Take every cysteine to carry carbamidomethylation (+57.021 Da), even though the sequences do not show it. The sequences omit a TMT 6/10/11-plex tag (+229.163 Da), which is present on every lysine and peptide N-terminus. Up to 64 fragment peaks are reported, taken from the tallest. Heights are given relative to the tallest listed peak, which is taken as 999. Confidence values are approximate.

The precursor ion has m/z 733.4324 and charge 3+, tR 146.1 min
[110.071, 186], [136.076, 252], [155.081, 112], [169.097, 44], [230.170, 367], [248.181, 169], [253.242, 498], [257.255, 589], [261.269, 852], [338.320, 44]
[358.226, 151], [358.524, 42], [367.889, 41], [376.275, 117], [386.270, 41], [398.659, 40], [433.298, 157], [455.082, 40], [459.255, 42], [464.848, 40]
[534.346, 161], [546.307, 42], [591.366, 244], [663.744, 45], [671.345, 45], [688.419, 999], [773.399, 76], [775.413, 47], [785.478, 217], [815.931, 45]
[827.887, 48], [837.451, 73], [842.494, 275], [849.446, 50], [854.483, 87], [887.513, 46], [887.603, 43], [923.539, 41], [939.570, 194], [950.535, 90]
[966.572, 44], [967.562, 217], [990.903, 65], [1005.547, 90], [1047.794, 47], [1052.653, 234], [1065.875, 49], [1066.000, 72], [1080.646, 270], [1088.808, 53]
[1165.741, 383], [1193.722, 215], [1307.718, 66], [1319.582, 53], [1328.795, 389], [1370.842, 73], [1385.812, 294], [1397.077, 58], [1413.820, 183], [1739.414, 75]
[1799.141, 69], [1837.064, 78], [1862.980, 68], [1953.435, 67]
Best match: RPWQGILLYGPPGTGK
Estimated confidence: high
Monoisotopic mass: 2197.2777 Da; Precursor mass error: -1.1 ppm; Share of listed intensity explained: 43%; Backbone bonds with an ion: 12 of 15; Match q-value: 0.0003; Protein match: vesicle-fusing ATPase (MGAL_10B041428, A0A8B6GF72); Protein positions: 181-196; Residues whose order the peaks leave open: P2-G5
Ion assignments: 136.076 immonium Y, 230.170 tag ion, 376.275 y1, 386.270 b1, 433.298 y2, 534.346 y3, 591.366 y4, 688.419 y5, 785.478 y6, 837.451 b5-NH3, 842.494 y7, 854.483 b5, 939.570 a6, 950.535 b6-NH3, 967.562 b6, 1005.547 y8, 1052.653 a7, 1080.646 b7, 1413.820 b10

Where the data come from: Source organism: Mytilus galloprovincialis. Conditions of this sample: run type: fraction series; material: gills; mixed conditions: control, solvent control (acetone) and TDCPP 10 µg/L at 7 and 28 days; extract: high pH reversed-phase peptide fraction; fraction: fraction 8. Proteins were cut into peptides with trypsin. Spectra were acquired on LTQ Orbitrap Elite.